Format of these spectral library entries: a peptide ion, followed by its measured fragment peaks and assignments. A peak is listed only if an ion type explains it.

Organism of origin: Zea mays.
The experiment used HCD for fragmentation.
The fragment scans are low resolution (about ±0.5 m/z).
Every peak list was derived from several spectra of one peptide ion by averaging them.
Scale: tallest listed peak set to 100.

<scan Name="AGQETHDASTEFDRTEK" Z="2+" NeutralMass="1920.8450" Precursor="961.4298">
<moz>239.25 257.12 258.16 386.28 533.36 534.37 596.37 606.44 624.39 648.47 718.58 721.45 739.43 740.49 769.28 795.50 810.40 833.61 888.73 897.63 952.48 1025.67 1112.60 1113.68 1183.59 1184.59 1298.64 1299.68 1389.63 1435.72 1436.75 1536.87 1537.88</moz>
<I>9 10 11 10 41 13 16 19 16 10 34 11 60 18 96 17 28 13 76 100 75 14 37 16 55 22 58 26 18 35 22 16 9</I>
<ion>"b3-H2O" "b3" "y2-H2O" "b4" "y4" "y4 isotope" "a6" "b6-H2O" "b6" "y5" "y12 2+" "b7-H2O" "b7" "b7 isotope" "y13 2+" "y6" "b8" "y14 2+" "b16 2+ or y15-H2O 2+" "y15 2+" "parent-H2O 2+" "y8" "y9" "y9 isotope" "y10" "y10 isotope" "y11" "y11 isotope" "b13" "y12" "y12 isotope" "y13" "y13 isotope"</ion>
</scan>
Conf.: almost certain